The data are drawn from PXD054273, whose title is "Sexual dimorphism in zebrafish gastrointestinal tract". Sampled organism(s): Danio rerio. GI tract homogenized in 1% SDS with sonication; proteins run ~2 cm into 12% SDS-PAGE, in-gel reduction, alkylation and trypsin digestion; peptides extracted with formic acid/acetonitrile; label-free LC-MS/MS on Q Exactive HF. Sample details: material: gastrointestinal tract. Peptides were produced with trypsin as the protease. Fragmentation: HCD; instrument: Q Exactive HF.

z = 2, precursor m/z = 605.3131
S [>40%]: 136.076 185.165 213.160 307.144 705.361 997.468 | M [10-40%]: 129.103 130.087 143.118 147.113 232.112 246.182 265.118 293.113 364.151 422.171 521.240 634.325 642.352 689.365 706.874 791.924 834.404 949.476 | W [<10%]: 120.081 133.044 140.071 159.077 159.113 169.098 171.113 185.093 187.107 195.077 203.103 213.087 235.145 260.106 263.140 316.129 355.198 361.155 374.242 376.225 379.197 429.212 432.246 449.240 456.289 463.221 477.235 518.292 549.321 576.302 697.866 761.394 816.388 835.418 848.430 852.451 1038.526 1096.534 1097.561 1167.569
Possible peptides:
* LVYEALVDC(cam)K, probability 0.99
Modified residues: carbamidomethylation on C9 | Elemental formula: C54H88N12O17S | Explained intensity: 65% | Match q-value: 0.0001 | Residues whose order the peaks leave open: none
Fragment ions:
185.165	a2+
997.468	y8+
705.361	y6+
307.144	y2+
136.076	Y immonium
213.160	b2+
422.171	y3+
834.404	y7+
293.113	internal-YE
521.240	y4+
634.325	y5+
129.103	y1-H2O+
147.113	y1+
364.151	internal-YEA
265.118	internal-YE-CO
130.087	y1-NH3+
477.235	internal-YEAL
1096.534	y9+
816.388	y7-H2O+
463.221	internal-VYEA
576.302	b5+
376.225	b3+
133.044	C(cam) immonium
235.145	internal-VY-CO
263.140	internal-VY